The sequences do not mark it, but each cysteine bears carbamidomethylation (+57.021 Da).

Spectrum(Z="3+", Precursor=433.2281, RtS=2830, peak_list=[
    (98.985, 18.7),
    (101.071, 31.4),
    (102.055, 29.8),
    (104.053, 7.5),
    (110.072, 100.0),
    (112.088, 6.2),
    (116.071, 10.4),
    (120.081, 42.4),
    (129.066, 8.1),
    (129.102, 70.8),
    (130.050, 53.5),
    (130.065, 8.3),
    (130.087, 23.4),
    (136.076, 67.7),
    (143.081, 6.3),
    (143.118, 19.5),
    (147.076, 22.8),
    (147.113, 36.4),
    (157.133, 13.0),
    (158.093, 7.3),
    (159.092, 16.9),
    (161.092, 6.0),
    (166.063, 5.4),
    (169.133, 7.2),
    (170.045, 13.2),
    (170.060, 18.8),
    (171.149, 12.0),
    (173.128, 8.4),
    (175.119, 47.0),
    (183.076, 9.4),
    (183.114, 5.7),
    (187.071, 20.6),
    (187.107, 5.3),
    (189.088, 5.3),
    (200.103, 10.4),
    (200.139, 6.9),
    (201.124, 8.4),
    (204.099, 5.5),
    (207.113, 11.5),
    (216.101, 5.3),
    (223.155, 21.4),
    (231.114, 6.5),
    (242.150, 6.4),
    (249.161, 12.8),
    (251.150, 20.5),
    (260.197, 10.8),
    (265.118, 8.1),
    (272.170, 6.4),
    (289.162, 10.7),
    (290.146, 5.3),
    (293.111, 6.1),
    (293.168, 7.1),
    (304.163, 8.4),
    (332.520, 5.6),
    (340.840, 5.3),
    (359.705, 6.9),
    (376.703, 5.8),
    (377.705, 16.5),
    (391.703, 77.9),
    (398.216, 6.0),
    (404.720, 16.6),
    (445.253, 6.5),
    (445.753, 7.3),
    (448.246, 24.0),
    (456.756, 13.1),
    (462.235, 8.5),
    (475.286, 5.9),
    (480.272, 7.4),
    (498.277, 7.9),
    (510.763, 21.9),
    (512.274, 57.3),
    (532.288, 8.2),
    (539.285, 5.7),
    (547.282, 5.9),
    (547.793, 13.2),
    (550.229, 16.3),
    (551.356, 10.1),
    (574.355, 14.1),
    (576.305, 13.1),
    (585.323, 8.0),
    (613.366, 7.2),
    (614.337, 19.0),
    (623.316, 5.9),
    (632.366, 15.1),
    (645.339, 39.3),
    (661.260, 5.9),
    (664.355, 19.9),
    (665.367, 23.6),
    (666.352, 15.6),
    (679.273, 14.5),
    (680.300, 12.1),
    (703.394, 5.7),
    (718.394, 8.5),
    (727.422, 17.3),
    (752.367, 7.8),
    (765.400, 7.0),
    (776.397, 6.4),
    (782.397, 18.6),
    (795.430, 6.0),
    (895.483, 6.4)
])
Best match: M(ox)REIVHIQAGQ
Confidence: about even
Alternatives: M(ox)REIVHLQAGQ - about even
Leucine and isoleucine cannot be told apart here.
Neutral mass: 1296.662 Da
Peaks accounted for (first sequence): 147.08: y1 +Q, 204.10: y2 +G, 376.70: y7^2, 645.34: b5, 782.40: b6 +H, 391.70: b6^2, 895.48: b7 +I, 448.25: b7^2, 512.27: b8^2 +Q, 547.79: b9^2 +A, 576.31: b10^2 +G, 129.07: y1-H2O, 130.05: y1-NH3, 187.07: y2-NH3, 539.29: b9-NH3^2, 101.07: immonium Q, 102.06: immonium E, 104.05: immonium M, 110.07: immonium H, 112.09: immonium R-NH3

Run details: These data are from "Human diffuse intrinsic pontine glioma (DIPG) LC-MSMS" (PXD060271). The sample material stems from Homo sapiens. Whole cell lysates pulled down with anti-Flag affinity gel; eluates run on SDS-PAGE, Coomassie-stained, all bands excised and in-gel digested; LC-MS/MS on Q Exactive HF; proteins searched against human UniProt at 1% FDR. Sample conditions: material: cells; extract: anti-Flag immunoprecipitation. Cleavage enzyme: trypsin. Instrument: Q Exactive HF; fragmentation: HCD.